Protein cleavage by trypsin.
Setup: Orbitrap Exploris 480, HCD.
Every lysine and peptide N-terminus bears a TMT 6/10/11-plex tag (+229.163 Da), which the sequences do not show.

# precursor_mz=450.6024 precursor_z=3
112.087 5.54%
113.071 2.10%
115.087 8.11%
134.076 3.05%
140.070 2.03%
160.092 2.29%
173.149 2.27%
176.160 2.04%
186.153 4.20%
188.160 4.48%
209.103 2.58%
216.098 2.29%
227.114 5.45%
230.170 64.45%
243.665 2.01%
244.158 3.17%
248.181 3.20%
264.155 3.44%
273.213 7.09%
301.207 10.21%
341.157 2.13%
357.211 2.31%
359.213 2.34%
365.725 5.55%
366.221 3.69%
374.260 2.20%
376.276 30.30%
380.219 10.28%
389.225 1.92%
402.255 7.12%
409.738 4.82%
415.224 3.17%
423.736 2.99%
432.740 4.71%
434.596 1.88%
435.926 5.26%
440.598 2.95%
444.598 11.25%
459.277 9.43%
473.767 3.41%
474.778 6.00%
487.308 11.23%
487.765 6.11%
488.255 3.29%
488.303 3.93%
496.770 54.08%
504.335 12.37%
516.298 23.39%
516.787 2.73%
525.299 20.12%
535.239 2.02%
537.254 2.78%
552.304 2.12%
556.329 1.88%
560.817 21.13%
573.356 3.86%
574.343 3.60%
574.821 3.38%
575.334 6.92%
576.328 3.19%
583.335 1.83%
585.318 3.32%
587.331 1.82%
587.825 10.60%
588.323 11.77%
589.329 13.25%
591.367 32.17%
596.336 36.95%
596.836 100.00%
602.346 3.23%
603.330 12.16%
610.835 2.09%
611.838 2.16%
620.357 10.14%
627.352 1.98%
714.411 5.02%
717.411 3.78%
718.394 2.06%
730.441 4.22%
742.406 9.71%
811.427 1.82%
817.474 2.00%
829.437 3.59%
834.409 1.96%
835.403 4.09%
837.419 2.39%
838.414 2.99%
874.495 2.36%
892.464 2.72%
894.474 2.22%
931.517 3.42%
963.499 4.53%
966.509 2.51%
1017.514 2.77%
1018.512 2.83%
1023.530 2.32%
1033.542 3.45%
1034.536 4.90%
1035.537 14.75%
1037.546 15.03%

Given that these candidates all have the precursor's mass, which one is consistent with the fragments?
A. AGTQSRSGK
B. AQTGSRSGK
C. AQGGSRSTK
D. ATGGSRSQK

Choice D (ATGGSRSQK).

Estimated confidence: secure
Fragment assignments: 112.087 [imm. R-NH3], 216.098 [TGG internal], 230.170 [intact tag], 244.158 [y2-NH3++], 273.213 [a1+], 301.207 [b1+], 365.725 [y4-NH3++], 374.260 [a2+], 376.276 [y1+], 380.219 [b6++], 402.255 [b2+], 415.224 [b7-NH3++], 423.736 [b7++], 444.598 [p-H2O+++], 459.277 [b3+], 474.778 [y7++], 487.308 [y2-NH3+], 487.765 [b8++], 488.303 [a4+], 504.335 [y2+], 516.298 [b4+], 516.787 [y8-NH3++], 525.299 [y8++], 573.356 [y3-H2O+], 574.343 [y3-NH3+], 575.334 [a5+], 585.318 [b5-H2O+], 591.367 [y3+], 603.330 [b5+], 730.441 [y4-NH3+], 742.406 [b6-NH3+], 817.474 [y5-NH3+], 829.437 [b7-NH3+], 874.495 [y6-NH3+], 931.517 [y7-NH3+]